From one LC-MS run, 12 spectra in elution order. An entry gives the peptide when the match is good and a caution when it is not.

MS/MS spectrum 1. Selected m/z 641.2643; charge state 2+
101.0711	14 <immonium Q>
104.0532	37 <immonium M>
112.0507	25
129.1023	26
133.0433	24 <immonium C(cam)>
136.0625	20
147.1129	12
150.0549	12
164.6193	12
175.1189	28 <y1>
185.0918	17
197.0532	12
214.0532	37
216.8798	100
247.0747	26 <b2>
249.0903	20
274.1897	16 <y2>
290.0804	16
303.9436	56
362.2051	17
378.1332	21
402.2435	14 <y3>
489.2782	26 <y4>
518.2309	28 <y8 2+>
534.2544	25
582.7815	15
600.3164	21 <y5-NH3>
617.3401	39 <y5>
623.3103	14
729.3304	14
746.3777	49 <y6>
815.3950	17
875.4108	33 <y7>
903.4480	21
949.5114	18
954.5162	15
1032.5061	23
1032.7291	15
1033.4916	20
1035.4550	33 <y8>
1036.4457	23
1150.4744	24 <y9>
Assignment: MDC[Carbamidomethyl]EEQSQVR
Posterior probability: 0.99
Error: +1.2 ppm | Explained intensity: 40% | Backbone bonds with an ion: 9 of 9 | Observed mass: 1280.514 Da | Termini: one end was not made by the enzyme | Residues whose order the peaks leave open: none

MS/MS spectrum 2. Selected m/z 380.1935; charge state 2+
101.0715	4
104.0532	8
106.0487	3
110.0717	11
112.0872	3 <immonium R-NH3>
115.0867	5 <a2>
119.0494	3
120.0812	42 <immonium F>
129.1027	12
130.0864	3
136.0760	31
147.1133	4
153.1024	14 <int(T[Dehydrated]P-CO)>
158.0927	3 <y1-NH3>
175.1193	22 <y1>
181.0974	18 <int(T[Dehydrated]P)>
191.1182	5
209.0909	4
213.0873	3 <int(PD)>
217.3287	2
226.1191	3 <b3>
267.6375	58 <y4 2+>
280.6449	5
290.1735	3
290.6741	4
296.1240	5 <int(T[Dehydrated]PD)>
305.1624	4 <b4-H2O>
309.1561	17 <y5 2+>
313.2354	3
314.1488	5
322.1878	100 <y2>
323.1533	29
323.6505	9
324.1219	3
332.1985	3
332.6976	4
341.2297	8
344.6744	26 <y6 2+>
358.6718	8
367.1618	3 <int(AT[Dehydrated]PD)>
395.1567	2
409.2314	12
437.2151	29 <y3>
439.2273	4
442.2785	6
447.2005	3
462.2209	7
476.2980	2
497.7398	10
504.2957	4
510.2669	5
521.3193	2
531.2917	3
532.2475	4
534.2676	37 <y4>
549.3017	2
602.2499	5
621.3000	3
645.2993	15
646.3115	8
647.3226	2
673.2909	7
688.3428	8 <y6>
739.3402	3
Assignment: AAT[Dehydrated]PDFR
Posterior probability: 0.90
Error: +1.7 ppm | Explained intensity: 58% | Backbone bonds with an ion: 6 of 6 | Observed mass: 758.372 Da | Residues whose order the peaks leave open: none

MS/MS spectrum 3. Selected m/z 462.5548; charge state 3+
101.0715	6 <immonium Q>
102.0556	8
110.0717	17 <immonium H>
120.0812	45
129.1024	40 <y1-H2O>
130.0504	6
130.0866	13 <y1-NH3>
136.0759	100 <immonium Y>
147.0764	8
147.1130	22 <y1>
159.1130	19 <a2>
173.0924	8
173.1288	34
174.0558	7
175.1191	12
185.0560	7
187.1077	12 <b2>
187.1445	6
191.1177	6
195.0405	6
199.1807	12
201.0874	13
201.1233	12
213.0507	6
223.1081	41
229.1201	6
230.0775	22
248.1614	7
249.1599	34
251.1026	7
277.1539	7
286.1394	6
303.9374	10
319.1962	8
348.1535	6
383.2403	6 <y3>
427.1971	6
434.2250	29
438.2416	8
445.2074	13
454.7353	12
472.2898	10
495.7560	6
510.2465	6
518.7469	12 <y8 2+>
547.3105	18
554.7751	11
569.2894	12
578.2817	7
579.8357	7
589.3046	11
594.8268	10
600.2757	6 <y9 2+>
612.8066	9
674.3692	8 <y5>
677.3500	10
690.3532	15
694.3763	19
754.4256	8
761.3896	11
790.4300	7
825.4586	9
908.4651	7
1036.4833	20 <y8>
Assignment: VSYGSW[Dioxidation]YQHVK
Posterior probability: 0.70
Other contenders: anything else (prob. 0.30)
Observed mass: 1384.643 Da

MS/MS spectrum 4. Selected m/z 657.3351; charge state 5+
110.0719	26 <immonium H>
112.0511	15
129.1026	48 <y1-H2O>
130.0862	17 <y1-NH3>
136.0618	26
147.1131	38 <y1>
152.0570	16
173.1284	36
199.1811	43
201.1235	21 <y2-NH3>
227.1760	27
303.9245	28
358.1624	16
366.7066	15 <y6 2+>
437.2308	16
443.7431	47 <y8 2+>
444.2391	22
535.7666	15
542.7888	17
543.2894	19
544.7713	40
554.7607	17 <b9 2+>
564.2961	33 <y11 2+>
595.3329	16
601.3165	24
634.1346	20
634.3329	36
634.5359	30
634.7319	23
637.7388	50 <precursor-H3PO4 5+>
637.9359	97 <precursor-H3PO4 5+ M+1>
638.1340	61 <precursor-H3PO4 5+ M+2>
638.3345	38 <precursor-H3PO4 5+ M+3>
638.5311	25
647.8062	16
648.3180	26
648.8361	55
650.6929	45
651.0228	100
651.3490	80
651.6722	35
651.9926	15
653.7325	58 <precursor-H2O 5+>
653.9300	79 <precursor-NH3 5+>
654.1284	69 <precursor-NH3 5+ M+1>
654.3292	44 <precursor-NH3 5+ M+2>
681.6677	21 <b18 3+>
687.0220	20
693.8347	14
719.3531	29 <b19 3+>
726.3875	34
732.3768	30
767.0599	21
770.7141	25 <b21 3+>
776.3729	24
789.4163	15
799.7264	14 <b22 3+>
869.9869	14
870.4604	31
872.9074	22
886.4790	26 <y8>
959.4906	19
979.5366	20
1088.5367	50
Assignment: LRPTRTS[Phospho]SESIYSRPGSSIPGSPGHTIYAK
Posterior probability: 0.30
Other contenders: LRPTRTSS[Phospho]ESIYSRPGSSIPGSPGHTIYAK (prob. 0.20); LRPTRT[Phospho]SSESIYSRPGSSIPGSPGHTIYAK (prob. 0.05); LRPT[Phospho]RTSSESIYSRPGSSIPGSPGHTIYAK (prob. 0.05); anything else (prob. 0.40)
Observed mass: 3281.639 Da

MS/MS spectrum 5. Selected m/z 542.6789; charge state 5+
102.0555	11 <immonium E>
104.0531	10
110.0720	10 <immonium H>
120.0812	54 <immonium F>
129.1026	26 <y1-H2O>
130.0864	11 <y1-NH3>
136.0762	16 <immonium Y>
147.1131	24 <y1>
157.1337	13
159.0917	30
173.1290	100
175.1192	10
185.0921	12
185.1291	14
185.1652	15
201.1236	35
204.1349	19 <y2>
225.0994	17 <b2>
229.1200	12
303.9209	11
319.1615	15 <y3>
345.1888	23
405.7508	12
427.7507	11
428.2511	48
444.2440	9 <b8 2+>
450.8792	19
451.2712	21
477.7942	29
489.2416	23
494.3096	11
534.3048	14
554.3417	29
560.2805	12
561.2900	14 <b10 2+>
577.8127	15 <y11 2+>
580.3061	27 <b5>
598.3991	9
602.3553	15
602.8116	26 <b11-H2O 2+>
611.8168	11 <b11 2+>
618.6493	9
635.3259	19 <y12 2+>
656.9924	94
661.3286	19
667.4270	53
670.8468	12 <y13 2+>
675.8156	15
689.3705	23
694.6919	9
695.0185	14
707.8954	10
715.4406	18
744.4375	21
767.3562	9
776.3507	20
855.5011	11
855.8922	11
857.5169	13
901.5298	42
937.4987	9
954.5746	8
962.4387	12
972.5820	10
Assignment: SHIEIIHGYATFADGPRPTVEVN[Deamidated]GK
Posterior probability: 0.90
Error: +0.8 ppm | Explained intensity: 26% | Backbone bonds with an ion: 11 of 24 | Observed mass: 2708.358 Da | Residues whose order the peaks leave open: S1-H2, I3-I5, I6-G8, Y9-A10, G15-V22

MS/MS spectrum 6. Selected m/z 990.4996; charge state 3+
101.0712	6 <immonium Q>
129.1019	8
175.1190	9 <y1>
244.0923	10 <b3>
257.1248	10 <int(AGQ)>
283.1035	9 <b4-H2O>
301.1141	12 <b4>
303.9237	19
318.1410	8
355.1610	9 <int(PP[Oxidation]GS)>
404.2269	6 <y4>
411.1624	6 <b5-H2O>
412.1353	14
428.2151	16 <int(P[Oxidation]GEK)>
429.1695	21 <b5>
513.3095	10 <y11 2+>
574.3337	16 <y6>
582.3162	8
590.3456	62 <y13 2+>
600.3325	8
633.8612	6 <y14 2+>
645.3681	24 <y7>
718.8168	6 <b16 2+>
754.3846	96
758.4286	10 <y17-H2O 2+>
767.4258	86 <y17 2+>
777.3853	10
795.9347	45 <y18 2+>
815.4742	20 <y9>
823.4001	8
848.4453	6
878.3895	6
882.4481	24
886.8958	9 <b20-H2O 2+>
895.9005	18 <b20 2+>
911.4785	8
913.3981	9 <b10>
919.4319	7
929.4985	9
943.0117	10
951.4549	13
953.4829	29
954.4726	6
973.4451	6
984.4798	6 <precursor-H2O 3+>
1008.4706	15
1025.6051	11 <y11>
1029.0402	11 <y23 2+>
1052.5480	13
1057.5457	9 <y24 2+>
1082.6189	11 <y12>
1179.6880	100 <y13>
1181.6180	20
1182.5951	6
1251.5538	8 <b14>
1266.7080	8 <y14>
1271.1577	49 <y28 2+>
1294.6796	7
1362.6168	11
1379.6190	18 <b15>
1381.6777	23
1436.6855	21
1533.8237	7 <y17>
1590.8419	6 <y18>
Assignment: GDAGQP[Oxidation]GEKGPP[Oxidation]GAQGPP[Oxidation]GSPGPLGIAGLTGAR
Posterior probability: 0.65
Other contenders: anything else (prob. 0.35)
Observed mass: 2968.477 Da

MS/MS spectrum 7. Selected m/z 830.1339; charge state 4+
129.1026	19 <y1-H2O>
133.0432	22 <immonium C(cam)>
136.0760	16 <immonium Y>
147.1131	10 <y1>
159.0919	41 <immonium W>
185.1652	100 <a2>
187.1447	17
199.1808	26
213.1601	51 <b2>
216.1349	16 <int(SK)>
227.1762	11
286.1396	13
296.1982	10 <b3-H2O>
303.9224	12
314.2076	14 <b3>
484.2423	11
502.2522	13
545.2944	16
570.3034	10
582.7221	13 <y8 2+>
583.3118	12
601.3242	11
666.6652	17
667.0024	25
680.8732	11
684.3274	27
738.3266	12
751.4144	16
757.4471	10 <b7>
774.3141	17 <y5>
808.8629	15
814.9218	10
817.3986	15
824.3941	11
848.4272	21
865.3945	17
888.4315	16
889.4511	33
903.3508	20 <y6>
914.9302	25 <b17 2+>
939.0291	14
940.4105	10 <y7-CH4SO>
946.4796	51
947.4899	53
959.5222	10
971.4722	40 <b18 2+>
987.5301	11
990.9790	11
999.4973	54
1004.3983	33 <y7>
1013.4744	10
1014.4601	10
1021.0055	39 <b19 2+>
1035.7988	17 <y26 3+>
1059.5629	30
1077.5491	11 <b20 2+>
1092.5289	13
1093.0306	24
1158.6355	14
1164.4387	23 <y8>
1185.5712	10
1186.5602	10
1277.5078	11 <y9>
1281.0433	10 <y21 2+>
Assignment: LVTISKDPYEAC[Carbamidomethyl]DGAHALVIC[Carbamidomethyl]TEW[Dioxidation]DM[Oxidation]FK
Posterior probability: 0.40
Other contenders: anything else (prob. 0.60)
Observed mass: 3316.506 Da

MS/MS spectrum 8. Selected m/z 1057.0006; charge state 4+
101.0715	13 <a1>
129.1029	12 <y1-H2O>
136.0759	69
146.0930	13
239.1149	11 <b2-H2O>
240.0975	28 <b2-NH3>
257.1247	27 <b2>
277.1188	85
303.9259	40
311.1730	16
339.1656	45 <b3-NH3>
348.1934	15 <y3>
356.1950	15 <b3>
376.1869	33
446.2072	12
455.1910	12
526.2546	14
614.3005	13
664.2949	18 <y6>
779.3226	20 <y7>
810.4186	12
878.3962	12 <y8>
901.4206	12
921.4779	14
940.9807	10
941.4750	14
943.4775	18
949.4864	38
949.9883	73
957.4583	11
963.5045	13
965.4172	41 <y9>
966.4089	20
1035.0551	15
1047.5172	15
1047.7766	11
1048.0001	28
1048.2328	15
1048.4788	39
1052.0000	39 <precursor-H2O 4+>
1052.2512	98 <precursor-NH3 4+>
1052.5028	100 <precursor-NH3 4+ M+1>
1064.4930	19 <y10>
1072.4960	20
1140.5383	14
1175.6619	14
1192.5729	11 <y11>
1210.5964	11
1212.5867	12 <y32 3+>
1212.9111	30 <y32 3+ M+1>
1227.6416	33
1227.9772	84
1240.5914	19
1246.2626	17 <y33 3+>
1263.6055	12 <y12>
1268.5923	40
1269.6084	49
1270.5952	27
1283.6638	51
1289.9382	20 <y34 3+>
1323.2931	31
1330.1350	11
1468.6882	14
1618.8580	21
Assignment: QQVMTTVQNMQHESAQLQEELHQLQAQVSVDSDNNSK at M+2
Posterior probability: 0.65
Other contenders: QQVMTTVQN[Deamidated]MQHESAQLQEELHQLQAQVSVDSDNNSK at M+1 (prob. 0.10); anything else (prob. 0.25)
Observed mass: 4223.973 Da (M+2 peak)

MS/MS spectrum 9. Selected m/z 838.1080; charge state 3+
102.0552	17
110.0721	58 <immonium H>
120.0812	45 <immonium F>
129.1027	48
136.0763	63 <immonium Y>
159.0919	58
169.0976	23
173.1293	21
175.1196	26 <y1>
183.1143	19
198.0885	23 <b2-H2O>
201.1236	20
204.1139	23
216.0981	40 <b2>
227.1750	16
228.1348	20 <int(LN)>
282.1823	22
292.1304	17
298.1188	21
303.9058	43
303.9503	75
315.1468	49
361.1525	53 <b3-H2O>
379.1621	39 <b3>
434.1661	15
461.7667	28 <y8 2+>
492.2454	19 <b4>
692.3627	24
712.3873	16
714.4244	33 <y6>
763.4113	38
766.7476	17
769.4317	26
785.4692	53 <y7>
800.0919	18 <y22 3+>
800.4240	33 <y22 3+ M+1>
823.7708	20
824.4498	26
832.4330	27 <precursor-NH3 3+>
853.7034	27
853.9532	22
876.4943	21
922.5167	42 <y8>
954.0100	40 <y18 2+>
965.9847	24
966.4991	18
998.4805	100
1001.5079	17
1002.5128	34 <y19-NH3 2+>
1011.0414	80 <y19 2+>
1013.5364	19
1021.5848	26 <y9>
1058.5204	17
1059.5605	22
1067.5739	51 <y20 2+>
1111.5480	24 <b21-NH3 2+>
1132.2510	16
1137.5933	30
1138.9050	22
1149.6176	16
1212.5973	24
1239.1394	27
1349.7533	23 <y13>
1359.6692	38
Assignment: [Carbamyl]-ATYLNSFSHVGTGIVHAINNVVR
Posterior probability: 0.40
Other contenders: anything else (prob. 0.60)
Observed mass: 2511.302 Da

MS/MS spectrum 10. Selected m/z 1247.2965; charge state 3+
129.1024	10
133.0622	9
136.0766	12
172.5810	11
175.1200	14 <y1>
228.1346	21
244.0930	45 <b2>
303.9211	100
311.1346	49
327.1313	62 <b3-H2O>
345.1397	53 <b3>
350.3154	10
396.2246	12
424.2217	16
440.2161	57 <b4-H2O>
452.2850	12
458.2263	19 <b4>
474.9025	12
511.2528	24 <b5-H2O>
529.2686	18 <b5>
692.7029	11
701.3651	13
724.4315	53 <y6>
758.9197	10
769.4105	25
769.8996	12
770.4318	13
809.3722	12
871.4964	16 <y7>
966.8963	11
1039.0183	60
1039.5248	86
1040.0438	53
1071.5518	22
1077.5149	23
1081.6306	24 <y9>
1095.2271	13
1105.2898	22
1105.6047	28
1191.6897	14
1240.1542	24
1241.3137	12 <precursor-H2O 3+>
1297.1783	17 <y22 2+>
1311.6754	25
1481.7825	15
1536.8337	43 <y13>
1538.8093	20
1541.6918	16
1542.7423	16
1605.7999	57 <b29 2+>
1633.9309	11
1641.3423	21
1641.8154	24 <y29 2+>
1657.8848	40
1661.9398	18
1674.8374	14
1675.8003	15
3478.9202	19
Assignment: DQTIAPSSSLFN[Deamidated]PEDFKPLDPTQEPIFPPELLR
Posterior probability: 0.35
Other contenders: DQTIAPSSSLFNPEDFKPLDPTQ[Deamidated]EPIFPPELLR (prob. 0.25); DQTIAPSSSLFNPEDFKPLDPTQEPIFPPELLR at M+1 (prob. 0.20); anything else (prob. 0.20)
Observed mass: 3738.868 Da

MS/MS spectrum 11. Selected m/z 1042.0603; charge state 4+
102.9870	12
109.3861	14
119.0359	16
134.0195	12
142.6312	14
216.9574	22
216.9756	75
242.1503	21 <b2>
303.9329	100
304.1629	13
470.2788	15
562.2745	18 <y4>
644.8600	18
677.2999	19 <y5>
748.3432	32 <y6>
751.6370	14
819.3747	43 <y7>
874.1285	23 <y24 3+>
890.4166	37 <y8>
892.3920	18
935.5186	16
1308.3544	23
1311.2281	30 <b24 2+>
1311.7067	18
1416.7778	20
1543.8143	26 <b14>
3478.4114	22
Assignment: LQSLNLTGNRLDAFPPELFRPGALPLLSELAAADNC[Carbamidomethyl]LR at M+2
Posterior probability: 0.55
Other contenders: anything else (prob. 0.45)
Observed mass: 4164.212 Da (M+2 peak)

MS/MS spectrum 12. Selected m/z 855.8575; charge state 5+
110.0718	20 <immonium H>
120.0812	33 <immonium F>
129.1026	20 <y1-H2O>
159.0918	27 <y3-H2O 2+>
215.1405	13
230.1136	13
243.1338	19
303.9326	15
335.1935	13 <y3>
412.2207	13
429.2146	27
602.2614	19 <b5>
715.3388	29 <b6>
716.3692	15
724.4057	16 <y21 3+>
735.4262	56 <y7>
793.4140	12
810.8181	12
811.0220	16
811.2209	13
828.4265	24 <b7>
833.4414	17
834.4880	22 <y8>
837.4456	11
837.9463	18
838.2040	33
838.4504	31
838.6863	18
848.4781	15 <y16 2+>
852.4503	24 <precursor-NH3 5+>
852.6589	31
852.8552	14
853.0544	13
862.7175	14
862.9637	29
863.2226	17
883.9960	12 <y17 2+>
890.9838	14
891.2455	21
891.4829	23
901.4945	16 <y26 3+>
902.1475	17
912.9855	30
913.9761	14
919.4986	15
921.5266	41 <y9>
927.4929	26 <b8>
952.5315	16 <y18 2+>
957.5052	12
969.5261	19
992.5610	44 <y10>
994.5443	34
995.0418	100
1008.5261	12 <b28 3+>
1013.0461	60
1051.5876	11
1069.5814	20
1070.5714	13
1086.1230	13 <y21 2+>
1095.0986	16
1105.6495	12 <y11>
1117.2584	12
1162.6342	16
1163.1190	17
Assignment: LLSHC[Trioxidation]LLVTLASHHPADFTPAVHASLDKFLASVSTVLTSK
Posterior probability: 0.20
Other contenders: LLSHC[Trioxidation]LLVTLASHHPADFTPAVHASLDKFIASVSTVLTSK (prob. 0.20); anything else (prob. 0.60)
Observed mass: 4274.251 Da

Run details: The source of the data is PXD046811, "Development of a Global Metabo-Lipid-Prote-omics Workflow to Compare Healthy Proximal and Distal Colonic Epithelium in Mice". This one is from Mus musculus. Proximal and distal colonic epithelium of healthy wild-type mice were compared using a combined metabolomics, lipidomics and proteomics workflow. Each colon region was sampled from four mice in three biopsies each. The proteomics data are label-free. Experimental condition: genotype: wild type; health: healthy. Digestion: trypsin. MS/MS on Q Exactive HF-X, fragmentation by HCD.